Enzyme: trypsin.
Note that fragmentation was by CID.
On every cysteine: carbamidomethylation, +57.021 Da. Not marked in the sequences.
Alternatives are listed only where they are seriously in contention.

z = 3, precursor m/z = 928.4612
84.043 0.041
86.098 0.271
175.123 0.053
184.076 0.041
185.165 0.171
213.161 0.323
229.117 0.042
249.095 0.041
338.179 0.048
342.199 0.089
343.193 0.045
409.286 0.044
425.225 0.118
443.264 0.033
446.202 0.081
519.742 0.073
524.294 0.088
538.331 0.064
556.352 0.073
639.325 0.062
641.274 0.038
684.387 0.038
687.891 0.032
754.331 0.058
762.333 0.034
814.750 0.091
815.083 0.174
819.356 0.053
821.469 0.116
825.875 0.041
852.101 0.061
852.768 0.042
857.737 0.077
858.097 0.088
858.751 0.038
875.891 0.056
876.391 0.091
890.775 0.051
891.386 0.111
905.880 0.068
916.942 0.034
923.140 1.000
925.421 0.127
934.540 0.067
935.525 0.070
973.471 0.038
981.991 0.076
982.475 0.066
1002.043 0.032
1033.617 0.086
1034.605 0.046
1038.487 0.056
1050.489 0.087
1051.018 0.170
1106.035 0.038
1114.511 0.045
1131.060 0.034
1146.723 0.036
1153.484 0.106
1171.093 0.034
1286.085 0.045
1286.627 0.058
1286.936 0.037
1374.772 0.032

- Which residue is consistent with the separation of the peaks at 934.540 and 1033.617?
  The two peaks differ by 99.077; this matches valine (V), residue mass 99.068.

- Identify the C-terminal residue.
  Arginine (R).

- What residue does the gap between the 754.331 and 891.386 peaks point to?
  Between the peaks lies a gap of 137.055, matching histidine (H), for which the residue mass is 137.059.

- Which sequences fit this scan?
  IVETLQHIVLNNQQDFHDDVSYR
Estimated probability: 99%

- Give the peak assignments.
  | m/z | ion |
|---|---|
| 84.043 | imm. E-H2O |
| 86.098 | imm. L/I |
| 185.165 | a2 |
| 213.161 | b2 |
| 338.179 | y2 |
| 342.199 | b3 |
| 446.202 | y7++ |
| 519.742 | y8++ |
| 538.331 | b5-H2O |
| 641.274 | y10++ |
| 684.387 | b6 |
| 687.891 | b12++ |
| 754.331 | y6 |
| 762.333 | y12++ |
| 819.356 | y13++ |
| 857.737 | y21+++ |
| 875.891 | y14++ |
| 876.391 | y14++ isotope |
| 891.386 | y7 |
| 925.421 | y15++ |
| 934.540 | b8 |
| 973.471 | y16-NH3++ |
| 1033.617 | b9 |
| 1050.489 | y17++ |
| 1106.035 | y18-NH3++ |
| 1114.511 | y18++ |
| 1153.484 | y9 |
| 1171.093 | b20-H2O++ |
| 1374.772 | b12 |